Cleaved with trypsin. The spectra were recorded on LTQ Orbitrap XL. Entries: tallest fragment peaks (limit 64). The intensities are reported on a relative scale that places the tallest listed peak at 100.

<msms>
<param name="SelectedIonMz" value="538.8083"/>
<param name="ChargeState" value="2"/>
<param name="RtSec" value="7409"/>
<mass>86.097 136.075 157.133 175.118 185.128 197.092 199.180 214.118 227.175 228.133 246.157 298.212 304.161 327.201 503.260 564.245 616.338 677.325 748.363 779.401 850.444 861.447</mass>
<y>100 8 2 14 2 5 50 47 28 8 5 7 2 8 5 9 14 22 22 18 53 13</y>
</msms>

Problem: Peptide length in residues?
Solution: Residue count: 9.

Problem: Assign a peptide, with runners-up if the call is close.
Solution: LLAYLQEAR 0.99

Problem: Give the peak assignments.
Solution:
  86.097 immonium L/I
  136.075 immonium Y
  157.133 int(LA-CO)
  175.118 y1
  185.128 int(LA)
  199.180 a2
  227.175 b2
  246.157 y2
  298.212 b3
  503.260 y4
  616.338 y5
  779.401 y6
  850.444 y7
Probably mixed in: VNLALMEER [z=2] - b2 214.118, y2 304.161, b3 327.201, y4 564.245, y5 677.325, y6 748.363, y7 861.447